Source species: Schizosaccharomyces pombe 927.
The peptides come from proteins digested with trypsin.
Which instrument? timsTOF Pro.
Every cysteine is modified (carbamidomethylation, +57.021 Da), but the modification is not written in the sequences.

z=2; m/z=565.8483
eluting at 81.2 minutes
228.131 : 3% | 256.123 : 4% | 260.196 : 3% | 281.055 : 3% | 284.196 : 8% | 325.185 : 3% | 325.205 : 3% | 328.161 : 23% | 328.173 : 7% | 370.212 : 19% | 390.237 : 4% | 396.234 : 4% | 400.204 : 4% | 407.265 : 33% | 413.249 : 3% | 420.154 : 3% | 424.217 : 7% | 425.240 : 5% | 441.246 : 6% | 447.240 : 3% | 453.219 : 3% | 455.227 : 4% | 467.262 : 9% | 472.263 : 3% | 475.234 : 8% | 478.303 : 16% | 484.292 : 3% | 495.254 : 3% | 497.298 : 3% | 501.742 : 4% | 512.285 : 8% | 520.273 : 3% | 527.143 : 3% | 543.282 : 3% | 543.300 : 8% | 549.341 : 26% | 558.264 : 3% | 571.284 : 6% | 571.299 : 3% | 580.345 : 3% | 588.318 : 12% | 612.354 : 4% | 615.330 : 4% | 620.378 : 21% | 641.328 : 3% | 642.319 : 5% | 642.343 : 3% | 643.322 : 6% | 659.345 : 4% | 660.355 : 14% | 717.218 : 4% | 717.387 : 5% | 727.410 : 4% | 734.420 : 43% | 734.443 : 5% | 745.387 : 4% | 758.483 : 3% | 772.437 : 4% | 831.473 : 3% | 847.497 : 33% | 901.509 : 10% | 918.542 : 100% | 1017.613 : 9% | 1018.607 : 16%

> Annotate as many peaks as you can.
260.20 -> y2; 284.20 -> b3; 328.16 -> int. NAAA; 370.21 -> int. ALNA; 390.24 -> y3-NH3; 407.27 -> y3; 478.30 -> y4; 549.34 -> y5; 620.38 -> y6; 717.39 -> y7-NH3; 734.42 -> y7; 847.50 -> y8; 901.51 -> y9-NH3; 918.54 -> y9; 1017.61 -> y10

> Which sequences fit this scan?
{"IVALNAAAFLK": "confident, 99%"}

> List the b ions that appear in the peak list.
b3.

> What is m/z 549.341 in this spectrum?
You are looking at y5 at m/z 549.341, which corresponds to the last 5 residues (AAFLK), charge 1+.